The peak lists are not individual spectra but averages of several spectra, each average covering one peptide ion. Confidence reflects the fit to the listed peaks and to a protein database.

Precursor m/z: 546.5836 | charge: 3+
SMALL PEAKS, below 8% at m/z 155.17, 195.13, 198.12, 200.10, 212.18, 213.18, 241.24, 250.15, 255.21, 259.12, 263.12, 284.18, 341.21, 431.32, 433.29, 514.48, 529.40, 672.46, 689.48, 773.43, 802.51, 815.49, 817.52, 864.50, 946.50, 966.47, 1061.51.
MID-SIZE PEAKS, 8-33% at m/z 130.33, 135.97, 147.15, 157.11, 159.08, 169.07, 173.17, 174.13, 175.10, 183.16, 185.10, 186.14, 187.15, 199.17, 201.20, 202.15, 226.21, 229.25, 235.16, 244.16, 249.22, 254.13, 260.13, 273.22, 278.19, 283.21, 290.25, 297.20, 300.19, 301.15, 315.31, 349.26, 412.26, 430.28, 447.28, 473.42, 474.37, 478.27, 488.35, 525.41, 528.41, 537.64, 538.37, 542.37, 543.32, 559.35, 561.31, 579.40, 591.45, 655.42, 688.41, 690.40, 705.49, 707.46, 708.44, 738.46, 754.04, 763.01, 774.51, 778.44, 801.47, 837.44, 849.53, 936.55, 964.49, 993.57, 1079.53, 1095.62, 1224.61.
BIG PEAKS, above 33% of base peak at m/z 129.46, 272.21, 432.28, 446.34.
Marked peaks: [(147.15, "y1"), (175.10, "y3(2+)"), (201.20, "a2"), (229.25, "b2"), (272.21, "b5(2+)"), (278.19, "y2"), (349.26, "y3"), (446.34, "y4"), (447.28, "y4 M+1"), (561.31, "y5"), (672.46, "b6"), (690.40, "y6-H2O"), (705.49, "y12(2+)"), (708.44, "y6"), (763.01, "y13(2+)"), (801.47, "b7"), (837.44, "y7"), (966.47, "y8"), (1095.62, "y9"), (1224.61, "y10")]
Match: LDGKEEEEFDPAMK
How sure: 99%
Modifications: none
Monoisotopic mass: 1636.7291 Da
Bond coverage: 12 of 13
Residues the ladder does not order: G3-K4

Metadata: Taxon: Zea mays. Fragment ions were generated by HCD. Fragment masses are of low resolution, good to about 0.5 m/z.